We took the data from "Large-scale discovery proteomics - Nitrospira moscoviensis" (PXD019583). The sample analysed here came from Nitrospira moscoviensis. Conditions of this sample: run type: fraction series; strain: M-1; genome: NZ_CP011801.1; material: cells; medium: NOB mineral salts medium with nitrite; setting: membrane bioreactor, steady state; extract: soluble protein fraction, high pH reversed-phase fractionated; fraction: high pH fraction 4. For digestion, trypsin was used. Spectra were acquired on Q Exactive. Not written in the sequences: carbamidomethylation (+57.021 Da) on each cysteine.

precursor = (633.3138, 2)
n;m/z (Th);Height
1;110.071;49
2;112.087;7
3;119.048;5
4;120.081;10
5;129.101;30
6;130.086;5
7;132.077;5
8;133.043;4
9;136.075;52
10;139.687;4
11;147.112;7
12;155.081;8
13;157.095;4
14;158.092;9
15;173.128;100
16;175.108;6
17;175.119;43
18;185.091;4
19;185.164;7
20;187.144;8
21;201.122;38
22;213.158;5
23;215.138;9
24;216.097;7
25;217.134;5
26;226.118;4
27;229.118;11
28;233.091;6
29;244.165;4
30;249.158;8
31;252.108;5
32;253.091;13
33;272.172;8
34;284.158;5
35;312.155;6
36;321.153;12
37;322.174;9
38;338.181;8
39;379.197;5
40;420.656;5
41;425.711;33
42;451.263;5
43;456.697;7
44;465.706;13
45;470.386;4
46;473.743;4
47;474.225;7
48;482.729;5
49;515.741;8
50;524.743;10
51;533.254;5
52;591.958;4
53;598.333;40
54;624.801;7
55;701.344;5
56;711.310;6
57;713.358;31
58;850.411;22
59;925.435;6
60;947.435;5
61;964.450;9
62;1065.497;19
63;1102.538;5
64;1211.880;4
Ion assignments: {"y1 +R": 175.119, "y2 +Y": 338.181, "y3 +L": 451.263, "y4 +F": 598.333, "y5 +D": 713.358, "y6 +H": 850.411, "y6(2+)": 425.711, "y7 +N": 964.450, "y7(2+)": 482.729, "y8 +T": 1065.497, "y8(2+)": 533.254, "b2 +SL": 201.122, "y1-NH3": 158.092, "y2-NH3": 321.153, "y7-NH3": 947.435, "y7-NH3(2+)": 474.225, "y8-NH3(2+)": 524.743, "b3-H2O": 284.158, "a2": 173.128, "precursor-NH3(2+)": 624.801, "internal-LT-CO": 187.144, "internal-LT": 215.138, "internal-TN": 216.097, "internal-NH": 252.108, "internal-HD": 253.091, "imm. H": 110.071, "imm. R-NH3": 112.087, "imm. F": 120.081, "imm. Y": 136.075}
Top hit: SLTNHDFLYR
Chance of being right: 99%
Theoretical neutral mass: 1264.6200 Da; Explained intensity: 71%; From protein: Novel STAND NTPase 5 domain-containing protein (NITMOv2_0746, A0A0K2G995); Position in protein: 657-666; Organism: Nitrospira moscoviensis; Residues the ladder does not order: S1-L2